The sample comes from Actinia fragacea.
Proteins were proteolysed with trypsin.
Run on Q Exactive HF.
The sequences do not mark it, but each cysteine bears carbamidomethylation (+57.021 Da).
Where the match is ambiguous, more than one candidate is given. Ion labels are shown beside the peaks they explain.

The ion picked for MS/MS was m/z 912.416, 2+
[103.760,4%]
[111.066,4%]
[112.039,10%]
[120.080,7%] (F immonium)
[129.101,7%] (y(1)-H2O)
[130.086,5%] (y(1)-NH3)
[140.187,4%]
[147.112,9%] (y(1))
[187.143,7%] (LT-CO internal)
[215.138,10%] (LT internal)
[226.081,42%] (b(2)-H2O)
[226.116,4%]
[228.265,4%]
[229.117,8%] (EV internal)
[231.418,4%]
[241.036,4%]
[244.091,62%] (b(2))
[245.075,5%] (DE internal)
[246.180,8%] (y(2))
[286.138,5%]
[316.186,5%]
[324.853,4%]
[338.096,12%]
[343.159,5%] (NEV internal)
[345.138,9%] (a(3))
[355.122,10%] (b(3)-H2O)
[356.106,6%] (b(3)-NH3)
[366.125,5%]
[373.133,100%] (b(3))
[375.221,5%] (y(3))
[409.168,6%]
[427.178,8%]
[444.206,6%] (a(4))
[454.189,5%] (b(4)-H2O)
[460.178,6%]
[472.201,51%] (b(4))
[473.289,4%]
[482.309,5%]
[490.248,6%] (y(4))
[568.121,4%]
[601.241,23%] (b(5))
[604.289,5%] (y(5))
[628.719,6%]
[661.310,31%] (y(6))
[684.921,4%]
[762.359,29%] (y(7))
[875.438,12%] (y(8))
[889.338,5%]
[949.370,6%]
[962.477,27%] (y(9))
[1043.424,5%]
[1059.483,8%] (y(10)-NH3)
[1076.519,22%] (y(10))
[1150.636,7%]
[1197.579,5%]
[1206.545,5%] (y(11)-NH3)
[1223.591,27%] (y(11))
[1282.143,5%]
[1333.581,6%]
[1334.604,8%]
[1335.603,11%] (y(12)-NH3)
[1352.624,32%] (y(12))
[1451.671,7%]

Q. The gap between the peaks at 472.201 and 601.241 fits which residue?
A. It works out to 129.040, which fits glutamate (E) (residue mass 129.043).

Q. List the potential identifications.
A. (ac)-SNEVEFNSLTGNDEVK
Conf.: 0.99
Lower-ranked matches: n/a